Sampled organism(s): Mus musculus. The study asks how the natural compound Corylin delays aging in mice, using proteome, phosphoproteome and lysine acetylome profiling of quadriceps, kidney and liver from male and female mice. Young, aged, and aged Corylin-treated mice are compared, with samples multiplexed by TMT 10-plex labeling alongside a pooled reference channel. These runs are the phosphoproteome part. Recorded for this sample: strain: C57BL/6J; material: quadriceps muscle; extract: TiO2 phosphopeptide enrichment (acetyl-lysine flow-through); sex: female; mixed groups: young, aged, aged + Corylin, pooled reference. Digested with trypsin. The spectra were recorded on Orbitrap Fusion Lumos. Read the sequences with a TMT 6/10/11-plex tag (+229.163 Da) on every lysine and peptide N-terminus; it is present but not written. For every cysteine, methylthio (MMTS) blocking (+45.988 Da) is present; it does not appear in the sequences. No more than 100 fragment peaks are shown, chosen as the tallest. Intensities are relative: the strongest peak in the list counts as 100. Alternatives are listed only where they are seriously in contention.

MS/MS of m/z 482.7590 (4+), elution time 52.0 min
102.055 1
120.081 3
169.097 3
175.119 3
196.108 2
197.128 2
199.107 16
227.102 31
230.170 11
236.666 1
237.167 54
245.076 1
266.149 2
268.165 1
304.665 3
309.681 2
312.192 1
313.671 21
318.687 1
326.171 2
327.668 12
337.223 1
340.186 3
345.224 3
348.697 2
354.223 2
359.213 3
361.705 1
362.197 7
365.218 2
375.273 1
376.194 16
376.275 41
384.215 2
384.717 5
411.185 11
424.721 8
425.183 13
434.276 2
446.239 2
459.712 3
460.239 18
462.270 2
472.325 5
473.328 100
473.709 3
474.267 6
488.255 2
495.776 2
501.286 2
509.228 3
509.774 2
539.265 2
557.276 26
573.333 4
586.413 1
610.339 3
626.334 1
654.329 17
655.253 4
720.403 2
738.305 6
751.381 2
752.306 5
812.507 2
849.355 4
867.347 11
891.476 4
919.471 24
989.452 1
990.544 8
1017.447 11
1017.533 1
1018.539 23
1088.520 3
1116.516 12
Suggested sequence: EES(+79.97)PPPAVPEIPK
Probability correct: 99%
Error: -2.1 ppm
Matched intensity: 66%
Backbone bonds with an ion: 10 of 12
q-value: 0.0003
Species: Mus musculus
Observed mass: 1927.007 Da
Order taken from the database: P6-A7, P9-E10
Explained peaks: {"473.328": "y2", "237.167": "y2^2+", "376.275": "y1", "227.102": "int(PE)", "557.276": "b3-H3PO4", "919.471": "b7-H3PO4", "1018.539": "b8-H3PO4", "654.329": "b4-H3PO4", "199.107": "int(PE-CO)", "1116.516": "b8", "1017.447": "b7", "230.170": "intact tag", "752.306": "b4", "849.355": "b5", "655.253": "b3", "169.097": "int(PA)", "340.186": "int(PEI)", "359.213": "b1", "1088.520": "a8", "751.381": "b5-H3PO4", "326.171": "int(VPE)", "462.270": "int(PPPAV)", "812.507": "y5", "488.255": "b2", "266.149": "int(PPA)", "197.128": "int(VP)", "365.218": "int(PPAV)", "102.055": "E immonium", "586.413": "y3", "989.452": "a7", "268.165": "int(PAV)"}